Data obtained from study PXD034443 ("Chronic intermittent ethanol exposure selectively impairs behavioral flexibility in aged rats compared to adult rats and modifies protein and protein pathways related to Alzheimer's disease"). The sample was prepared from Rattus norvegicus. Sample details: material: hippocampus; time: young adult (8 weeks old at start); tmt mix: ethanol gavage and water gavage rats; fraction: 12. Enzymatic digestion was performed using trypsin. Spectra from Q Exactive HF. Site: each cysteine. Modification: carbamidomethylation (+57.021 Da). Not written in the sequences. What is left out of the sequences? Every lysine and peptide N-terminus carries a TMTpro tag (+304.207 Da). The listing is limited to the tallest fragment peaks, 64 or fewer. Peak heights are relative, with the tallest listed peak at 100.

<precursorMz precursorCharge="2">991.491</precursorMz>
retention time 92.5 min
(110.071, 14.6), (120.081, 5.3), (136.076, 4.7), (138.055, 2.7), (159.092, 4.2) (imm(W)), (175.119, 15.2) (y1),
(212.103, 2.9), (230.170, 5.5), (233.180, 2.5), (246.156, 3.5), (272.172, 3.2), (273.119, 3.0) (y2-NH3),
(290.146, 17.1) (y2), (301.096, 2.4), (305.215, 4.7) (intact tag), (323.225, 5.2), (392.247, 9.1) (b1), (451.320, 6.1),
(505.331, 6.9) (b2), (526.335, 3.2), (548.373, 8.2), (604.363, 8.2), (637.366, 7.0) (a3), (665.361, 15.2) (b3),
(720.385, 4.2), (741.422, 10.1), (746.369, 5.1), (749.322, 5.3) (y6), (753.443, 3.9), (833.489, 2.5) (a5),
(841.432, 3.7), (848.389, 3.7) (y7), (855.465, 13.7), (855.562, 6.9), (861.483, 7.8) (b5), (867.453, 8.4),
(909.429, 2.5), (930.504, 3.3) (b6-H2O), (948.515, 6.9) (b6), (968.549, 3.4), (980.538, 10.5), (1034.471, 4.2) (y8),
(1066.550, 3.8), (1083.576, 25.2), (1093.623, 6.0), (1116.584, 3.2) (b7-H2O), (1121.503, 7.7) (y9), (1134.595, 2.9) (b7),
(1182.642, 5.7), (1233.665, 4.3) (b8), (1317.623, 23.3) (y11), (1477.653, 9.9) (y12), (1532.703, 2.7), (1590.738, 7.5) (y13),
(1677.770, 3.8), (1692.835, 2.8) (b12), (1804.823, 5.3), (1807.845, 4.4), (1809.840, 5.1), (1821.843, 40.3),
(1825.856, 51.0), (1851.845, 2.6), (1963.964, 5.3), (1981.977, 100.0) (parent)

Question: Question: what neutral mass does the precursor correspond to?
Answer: Multiplying (m/z − 1.00728) by 2 gives a neutral mass of 1980.967 Da.

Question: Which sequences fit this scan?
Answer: SLCPVSWVSAWDDR
Confidence: 0.99

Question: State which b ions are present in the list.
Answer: b1, b2, b3, b5, b6, b7, b8 and b12.

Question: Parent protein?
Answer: RCG63044 (rCG_63044, A6HV08), residues 20 to 33 (shared; other genes: 1).